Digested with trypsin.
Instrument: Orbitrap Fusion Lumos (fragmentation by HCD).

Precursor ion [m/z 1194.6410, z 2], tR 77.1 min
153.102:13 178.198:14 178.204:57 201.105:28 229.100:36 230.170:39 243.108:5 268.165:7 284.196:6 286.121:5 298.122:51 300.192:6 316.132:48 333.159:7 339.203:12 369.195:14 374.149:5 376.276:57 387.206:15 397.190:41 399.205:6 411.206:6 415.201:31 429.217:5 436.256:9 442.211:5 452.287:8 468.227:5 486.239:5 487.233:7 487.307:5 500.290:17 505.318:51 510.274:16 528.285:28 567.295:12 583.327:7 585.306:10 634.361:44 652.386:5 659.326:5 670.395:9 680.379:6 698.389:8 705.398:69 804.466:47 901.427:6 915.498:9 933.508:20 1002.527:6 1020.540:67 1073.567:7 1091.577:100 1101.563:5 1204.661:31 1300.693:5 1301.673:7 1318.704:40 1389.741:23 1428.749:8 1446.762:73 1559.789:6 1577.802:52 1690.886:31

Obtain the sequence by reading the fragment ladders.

Precursor: m/z 1194.6410; charge: 2+; neutral mass: 2387.267 Da.

y ladder, read from the C-terminal end, beginning with water plus a proton (19.018):
y1 376.276: +357.258 = K(+229.16)
y2 505.318: +129.042 = E
y3 634.361: +129.043 = E
y4 705.398: +71.037 = A
y5 804.466: +99.068 = V
y6 933.508: +129.042 = E
y7 1020.540: +87.032 = S
y8 1091.577: +71.037 = A
y9 1204.661: +113.084 = L/I
y10 1318.704: +114.043 = N
y11 1389.741: +71.037 = A
y12 1446.762: +57.021 = G
y13 1577.802: +131.040 = M
y14 1690.886: +113.084 = L/I
How far from the last y ion to MH+? 697.39 = residues left unassigned

b fragments, read from the N-terminus, starting with one proton (1.007):
b(n) 284.196: +283.189 = residues left unassigned
b(n) 698.389: +414.193 = residues left unassigned

These steps get as far as <283.189><414.193>LMGANLASEVAEEK[TMT6plex], leaving the gaps open. Any L could be I.

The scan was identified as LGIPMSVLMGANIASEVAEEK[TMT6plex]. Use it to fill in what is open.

LGI accounts for the 283.189 gap (calc. 283.190).
PMSV accounts for the 414.193 gap (calc. 414.194).
Whole peptide: calculated 2387.264 Da, measured 2387.267.

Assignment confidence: confident
Peak assignments:
153.102 → b2-H2O
201.105 → int. PM-CO
229.100 → int. PM
230.170 → cleaved tag
243.108 → int. GAN
268.165 → int. GIP
284.196 → b3
298.122 → int. PMS-H2O
300.192 → int. SVL
316.132 → int. PMS
374.149 → int. MGAN
376.276 → y1
399.205 → int. GIPM
415.201 → int. PMSV
429.217 → int. IPMS
487.307 → y2-H2O
505.318 → y2
528.285 → int. PMSVL
634.361 → y3
659.326 → int. PMSVLM
670.395 → a7
680.379 → b7-H2O
698.389 → b7
705.398 → y4
804.466 → y5
915.498 → y6-H2O
933.508 → y6
1002.527 → y7-H2O
1020.540 → y7
1073.567 → y8-H2O
1091.577 → y8
1204.661 → y9
1300.693 → y10-H2O
1301.673 → y10-NH3
1318.704 → y10
1389.741 → y11
1428.749 → y12-H2O
1446.762 → y12
1559.789 → y13-H2O
1577.802 → y13
1690.886 → y14